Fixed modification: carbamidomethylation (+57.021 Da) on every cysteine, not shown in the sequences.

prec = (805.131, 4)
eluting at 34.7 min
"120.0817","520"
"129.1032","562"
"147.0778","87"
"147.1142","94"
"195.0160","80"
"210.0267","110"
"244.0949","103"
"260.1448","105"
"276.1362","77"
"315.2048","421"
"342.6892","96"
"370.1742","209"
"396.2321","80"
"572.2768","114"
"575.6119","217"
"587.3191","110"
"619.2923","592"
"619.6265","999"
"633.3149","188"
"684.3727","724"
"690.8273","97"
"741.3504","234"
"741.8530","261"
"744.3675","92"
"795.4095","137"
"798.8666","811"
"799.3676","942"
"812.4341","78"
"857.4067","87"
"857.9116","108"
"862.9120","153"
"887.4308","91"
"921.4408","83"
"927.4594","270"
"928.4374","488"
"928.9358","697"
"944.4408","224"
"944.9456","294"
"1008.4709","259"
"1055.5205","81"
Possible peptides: {"SSPVQQLHTPHTSSPMGDQFQDQPSGQPAK": "90%"}
PTMs: none
Formula: C136H209N41O48S
Calculated monoisotopic mass: 3216.4894 Da
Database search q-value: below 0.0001
Protein: Splicing factor, arginine/serine-rich 15 isoform X1 (LOC113505932, A0A7E5WVQ1)
Protein positions: 171-200
Species: Trichoplusia ni
Stretches of unproven order: S1-S14, P15-D18, S25-Q27, P28-A29
Fragment ions: imm F at 120.0817 | y1-H2O at 129.1032 | a2 at 147.0778 | y1 at 147.1142 | y3 at 315.2048 | y7++ at 342.6892 | QPSG internal at 370.1742 | y6 at 587.3191 | y7 at 684.3727 | b14++ at 744.3675 | y8-NH3 at 795.4095 | y8 at 812.4341 | y9 at 927.4594 | b18++ at 944.4408 | b18++ isotope at 944.9456 | b19++ at 1008.4709 | y10 at 1055.5205

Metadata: This one is from Trichoplusia ni. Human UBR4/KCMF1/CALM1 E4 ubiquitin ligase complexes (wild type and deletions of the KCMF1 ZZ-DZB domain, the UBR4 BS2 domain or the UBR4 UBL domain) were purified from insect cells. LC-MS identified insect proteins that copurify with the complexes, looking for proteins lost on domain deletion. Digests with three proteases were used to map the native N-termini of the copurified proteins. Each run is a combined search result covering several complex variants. Recorded for this sample: strain: High Five cells; material: purified recombinant human UBR4/KCMF1/CALM1 complex with copurified insect proteins; extract: HisTrap affinity and size-exclusion purification. The proteins had been digested by trypsin. Fragmentation by HCD; spectra measured on Orbitrap Exploris 480.